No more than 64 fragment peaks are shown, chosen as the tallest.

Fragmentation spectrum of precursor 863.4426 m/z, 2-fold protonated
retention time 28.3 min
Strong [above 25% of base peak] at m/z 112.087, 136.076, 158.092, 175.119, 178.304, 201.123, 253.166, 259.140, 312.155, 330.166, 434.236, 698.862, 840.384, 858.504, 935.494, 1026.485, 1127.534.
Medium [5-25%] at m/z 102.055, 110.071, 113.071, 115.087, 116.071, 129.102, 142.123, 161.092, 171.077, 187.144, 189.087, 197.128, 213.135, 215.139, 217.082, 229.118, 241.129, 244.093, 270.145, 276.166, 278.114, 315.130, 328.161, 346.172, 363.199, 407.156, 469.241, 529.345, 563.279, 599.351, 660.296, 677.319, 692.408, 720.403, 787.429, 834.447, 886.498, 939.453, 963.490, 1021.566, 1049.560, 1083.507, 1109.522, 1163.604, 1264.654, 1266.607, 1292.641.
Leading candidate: ITDLRTSVYNEASTR [0.99]
PTMs: none; Calculated monoisotopic mass: 1724.8693 Da; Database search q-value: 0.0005; Source protein: Basement membrane-specific heparan sulfate proteoglycan core protein (O3P69_003490, A0AAW0UMJ9); Precursor neutral mass: 1724.871 Da
Peak labels:
175.12 → y1
136.08 → immonium Y
1127.53 → y10
698.86 → y12(2+)
434.24 → y4
840.38 → y7
158.09 → y1-17
330.17 → b3
1026.49 → y9
858.50 → a8
312.16 → b3-18
201.12 → internal-DL-28
112.09 → immonium R-17
259.14 → y2-17
1264.65 → a11
278.11 → internal-YN
886.50 → b8
939.45 → y8
244.09 → internal-NE
189.09 → internal-TS
187.14 → a2
407.16 → internal-YNE
1266.61 → y11-17
677.32 → y6
171.08 → internal-TS-18
1021.57 → a9
217.08 → internal-TD
197.13 → b2-18
1049.56 → b9
276.17 → y2
229.12 → internal-DL
215.14 → b2
787.43 → b7
1163.60 → b10
660.30 → y6-17
563.28 → y5
1109.52 → y10-18
161.09 → internal-TS-28
346.17 → y3-17
363.20 → y3
102.06 → immonium E
1292.64 → b11
315.13 → internal-NEA
599.35 → b5

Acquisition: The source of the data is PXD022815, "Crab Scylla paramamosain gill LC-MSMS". Organism of origin: Scylla paramamosain. Label-free proteomics of mud crab gills to study responses to low (5 ppt) and high (33 ppt) salinity compared with 25 ppt control, after 6 hours and 10 days of exposure. Three individuals per group were sampled. Cleavage enzyme: trypsin. Tandem mass spectra were obtained on Orbitrap Fusion Lumos by means of HCD fragmentation.